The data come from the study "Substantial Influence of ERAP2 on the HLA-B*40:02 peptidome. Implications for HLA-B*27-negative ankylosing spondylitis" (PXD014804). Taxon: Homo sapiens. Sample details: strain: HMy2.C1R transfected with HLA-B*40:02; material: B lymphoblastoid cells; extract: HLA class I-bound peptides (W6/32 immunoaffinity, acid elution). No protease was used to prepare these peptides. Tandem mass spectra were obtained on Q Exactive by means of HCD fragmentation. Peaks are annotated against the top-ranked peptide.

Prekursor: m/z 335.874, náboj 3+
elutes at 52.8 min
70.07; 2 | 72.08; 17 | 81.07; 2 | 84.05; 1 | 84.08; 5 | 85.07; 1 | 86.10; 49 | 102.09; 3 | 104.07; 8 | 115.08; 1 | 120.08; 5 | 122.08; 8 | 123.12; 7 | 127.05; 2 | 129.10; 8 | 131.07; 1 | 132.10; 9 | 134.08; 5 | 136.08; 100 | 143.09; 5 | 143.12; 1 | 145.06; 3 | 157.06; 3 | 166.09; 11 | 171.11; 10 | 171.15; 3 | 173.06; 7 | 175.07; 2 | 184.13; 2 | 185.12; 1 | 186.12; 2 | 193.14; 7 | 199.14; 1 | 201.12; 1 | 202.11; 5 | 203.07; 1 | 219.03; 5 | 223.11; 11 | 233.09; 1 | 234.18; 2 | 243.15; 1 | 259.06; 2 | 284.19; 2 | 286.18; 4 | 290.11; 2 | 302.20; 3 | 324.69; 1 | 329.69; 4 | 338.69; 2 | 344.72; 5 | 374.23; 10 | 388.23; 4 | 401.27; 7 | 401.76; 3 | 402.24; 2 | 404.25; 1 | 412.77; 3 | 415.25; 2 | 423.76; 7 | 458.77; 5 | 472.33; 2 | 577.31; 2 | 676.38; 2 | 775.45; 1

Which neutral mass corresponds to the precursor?
1004.600 Da, i.e. (m/z − 1.00728) × 3.

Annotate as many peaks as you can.
132.10 y1 +L, 577.31 b4, 676.38 b5 +V, 338.69 b5 2+, 775.45 b6 +V, 388.23 b6 2+, 329.69 b5-H2O 2+, 171.15 internal VV-CO, 199.14 internal VV, 72.08 imm(V), 84.05 imm(E-H2O), 84.08 imm(K-NH3), 86.10 imm(L/I), 136.08 imm(Y)

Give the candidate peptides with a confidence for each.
{"REYKVVVL": "very likely"}

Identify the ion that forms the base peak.
For m/z 136.08, the assignment is imm(Y): the immonium ion of tyrosine.

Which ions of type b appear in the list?
b4, b5 and b6.

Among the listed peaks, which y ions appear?
y1.

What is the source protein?
Ras-related protein Rap-2a (RAP2A, P10114), residues 2 to 9 (other genes whose proteins hold it: 2).